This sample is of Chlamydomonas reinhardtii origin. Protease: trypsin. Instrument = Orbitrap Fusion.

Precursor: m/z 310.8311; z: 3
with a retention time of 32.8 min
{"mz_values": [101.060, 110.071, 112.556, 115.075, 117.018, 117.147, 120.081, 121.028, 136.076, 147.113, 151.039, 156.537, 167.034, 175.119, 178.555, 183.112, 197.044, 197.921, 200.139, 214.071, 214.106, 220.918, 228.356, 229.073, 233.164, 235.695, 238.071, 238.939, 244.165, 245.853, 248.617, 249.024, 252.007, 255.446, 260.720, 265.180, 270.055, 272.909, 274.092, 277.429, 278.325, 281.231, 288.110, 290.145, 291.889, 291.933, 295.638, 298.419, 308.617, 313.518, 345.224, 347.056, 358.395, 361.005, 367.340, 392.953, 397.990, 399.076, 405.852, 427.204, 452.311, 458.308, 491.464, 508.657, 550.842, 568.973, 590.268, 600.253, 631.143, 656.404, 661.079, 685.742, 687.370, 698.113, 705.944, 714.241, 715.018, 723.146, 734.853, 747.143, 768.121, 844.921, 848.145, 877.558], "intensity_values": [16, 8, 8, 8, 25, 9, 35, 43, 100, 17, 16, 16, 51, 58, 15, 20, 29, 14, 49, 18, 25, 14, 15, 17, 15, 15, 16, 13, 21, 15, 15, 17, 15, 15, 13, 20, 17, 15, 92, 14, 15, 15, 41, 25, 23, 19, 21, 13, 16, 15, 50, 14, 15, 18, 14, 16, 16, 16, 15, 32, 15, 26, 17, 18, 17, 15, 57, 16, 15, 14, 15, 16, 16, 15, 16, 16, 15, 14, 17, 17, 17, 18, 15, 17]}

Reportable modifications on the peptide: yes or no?
No modification to report.

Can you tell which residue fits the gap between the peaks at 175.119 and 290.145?
The residue mass of aspartate (D) is 115.027, which matches the gap of 115.026.

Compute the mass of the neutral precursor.
929.471 Da = 3 × (m/z − 1.00728).

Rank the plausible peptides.
INIYHDR, probability 85%

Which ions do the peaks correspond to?
175.119 → y(1)
290.145 → y(2)
427.204 → y(3)
214.106 → y(3)^2
590.268 → y(4)
295.638 → y(4)^2
200.139 → a(2)
110.071 → immonium H
136.076 → immonium Y

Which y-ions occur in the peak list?
y1, y2, y3 and y4.